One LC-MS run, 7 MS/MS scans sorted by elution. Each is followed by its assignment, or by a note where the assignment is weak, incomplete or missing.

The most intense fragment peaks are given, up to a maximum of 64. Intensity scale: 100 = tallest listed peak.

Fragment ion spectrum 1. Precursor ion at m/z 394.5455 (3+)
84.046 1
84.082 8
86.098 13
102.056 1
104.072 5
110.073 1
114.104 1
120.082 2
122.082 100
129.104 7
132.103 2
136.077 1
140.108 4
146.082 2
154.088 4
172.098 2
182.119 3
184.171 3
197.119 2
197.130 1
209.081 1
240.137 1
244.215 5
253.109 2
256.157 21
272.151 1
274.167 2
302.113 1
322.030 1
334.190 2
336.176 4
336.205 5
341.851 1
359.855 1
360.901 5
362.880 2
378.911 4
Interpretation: unassigned

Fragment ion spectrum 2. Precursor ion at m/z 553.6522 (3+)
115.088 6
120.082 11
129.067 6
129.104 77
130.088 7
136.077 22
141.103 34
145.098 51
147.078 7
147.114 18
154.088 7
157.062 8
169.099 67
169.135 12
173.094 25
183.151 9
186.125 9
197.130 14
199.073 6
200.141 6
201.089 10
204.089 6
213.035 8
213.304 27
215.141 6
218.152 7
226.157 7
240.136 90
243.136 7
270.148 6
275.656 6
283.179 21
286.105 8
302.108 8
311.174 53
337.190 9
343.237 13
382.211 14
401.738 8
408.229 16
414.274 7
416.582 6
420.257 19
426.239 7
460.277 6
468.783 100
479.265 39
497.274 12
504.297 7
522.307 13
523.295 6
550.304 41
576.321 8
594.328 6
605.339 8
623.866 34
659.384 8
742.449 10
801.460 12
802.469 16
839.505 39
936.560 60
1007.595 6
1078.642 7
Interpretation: no confident match

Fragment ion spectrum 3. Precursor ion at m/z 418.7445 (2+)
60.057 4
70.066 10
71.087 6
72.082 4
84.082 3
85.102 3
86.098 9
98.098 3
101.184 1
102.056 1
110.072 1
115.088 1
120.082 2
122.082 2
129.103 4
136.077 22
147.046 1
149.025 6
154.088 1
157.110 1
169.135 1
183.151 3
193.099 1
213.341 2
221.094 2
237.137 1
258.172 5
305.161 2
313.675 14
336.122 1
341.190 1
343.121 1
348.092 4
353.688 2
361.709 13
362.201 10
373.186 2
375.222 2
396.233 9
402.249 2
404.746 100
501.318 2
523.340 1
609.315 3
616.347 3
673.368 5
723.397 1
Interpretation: none found

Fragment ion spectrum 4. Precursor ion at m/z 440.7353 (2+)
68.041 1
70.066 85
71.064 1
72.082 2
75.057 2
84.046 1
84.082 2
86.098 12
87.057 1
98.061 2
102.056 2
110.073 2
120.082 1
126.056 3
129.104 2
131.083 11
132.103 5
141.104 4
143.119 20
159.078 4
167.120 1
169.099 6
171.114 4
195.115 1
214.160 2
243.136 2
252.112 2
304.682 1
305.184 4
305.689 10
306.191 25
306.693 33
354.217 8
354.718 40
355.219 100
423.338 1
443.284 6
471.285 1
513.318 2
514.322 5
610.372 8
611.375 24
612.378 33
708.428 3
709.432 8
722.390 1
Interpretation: no reliable match

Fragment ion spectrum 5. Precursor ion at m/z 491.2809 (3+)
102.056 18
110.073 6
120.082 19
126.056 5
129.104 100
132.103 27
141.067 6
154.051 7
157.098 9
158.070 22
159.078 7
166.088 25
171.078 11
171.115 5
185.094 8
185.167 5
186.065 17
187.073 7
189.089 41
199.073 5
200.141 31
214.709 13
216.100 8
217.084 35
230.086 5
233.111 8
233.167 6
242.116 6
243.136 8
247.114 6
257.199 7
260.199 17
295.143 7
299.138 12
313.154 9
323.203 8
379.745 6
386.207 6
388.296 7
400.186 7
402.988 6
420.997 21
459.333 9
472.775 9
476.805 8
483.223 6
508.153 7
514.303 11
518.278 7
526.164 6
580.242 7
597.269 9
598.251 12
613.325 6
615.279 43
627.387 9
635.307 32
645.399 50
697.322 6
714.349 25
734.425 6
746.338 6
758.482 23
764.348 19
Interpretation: none found

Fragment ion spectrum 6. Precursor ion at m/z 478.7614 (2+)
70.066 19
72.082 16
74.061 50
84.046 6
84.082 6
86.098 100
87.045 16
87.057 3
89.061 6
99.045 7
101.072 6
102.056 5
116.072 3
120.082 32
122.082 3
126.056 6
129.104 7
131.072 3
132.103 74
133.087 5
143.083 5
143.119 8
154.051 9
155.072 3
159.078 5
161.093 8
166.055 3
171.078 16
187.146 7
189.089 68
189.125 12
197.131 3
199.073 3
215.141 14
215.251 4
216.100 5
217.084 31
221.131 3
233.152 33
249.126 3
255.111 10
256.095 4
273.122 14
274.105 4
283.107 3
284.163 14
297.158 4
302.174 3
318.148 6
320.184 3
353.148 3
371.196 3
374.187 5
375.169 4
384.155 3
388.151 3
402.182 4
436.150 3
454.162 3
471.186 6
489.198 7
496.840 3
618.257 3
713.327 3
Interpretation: QELPAQTGL (15%); or TNGVPVSVSP (10%)
More than one peptide fits the precursor and some of the fragments.
Peak identities (best match):
70.066 19 imm(P)
72.082 16 ?
74.061 50 imm(T)
84.046 6 imm(E-H2O)
84.082 6 ?
86.098 100 imm(L/I)
87.045 16 ?
87.057 3 ?
89.061 6 ?
99.045 7 ?
101.072 6 a1
102.056 5 imm(E)
116.072 3 ?
120.082 32 ?
122.082 3 ?
126.056 6 ?
129.104 7 ?
131.072 3 ?
132.103 74 y1
133.087 5 ?
143.083 5 ?
143.119 8 ?
154.051 9 ?
155.072 3 ?
159.078 5 ?
161.093 8 ?
166.055 3 ?
171.078 16 ?
187.146 7 ?
189.089 68 ?
189.125 12 y2
197.131 3 ?
199.073 3 ?
215.141 14 ?
215.251 4 ?
216.100 5 ?
217.084 31 ?
221.131 3 ?
233.152 33 ?
249.126 3 ?
255.111 10 ?
256.095 4 ?
273.122 14 ?
274.105 4 ?
283.107 3 ?
284.163 14 ?
297.158 4 internal PAQ
302.174 3 ?
318.148 6 ?
320.184 3 ?
353.148 3 ?
371.196 3 b3
374.187 5 ?
375.169 4 ?
384.155 3 ?
388.151 3 ?
402.182 4 ?
436.150 3 ?
454.162 3 ?
471.186 6 ?
489.198 7 ?
496.840 3 ?
618.257 3 ?
713.327 3 ?

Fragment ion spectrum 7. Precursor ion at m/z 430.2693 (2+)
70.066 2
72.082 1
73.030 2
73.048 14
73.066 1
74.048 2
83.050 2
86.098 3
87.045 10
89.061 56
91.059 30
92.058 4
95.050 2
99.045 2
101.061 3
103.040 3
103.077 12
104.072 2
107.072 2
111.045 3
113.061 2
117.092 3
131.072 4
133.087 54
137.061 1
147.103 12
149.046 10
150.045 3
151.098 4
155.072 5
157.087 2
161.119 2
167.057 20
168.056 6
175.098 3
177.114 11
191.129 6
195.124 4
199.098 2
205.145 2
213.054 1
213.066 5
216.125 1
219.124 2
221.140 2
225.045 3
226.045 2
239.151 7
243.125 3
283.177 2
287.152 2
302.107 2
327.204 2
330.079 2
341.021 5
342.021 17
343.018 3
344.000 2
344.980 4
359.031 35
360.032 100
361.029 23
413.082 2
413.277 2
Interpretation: unidentified

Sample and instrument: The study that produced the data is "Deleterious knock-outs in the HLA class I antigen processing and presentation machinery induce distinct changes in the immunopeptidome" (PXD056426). Organism of origin: Homo sapiens. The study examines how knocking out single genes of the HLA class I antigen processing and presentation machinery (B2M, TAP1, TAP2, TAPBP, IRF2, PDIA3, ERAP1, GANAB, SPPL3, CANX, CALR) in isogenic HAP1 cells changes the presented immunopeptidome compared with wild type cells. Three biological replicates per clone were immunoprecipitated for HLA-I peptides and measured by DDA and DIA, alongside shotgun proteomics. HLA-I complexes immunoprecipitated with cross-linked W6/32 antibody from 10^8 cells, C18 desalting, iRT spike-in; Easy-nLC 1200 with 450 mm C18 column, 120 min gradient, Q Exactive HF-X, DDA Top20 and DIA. Sample conditions: strain: HAP1; material: cultured cells; extract: HLA class I immunopeptides (W6/32 immunoprecipitation). Data were acquired on peptides that had not been treated with a protease. Spectra were acquired by HCD fragmentation.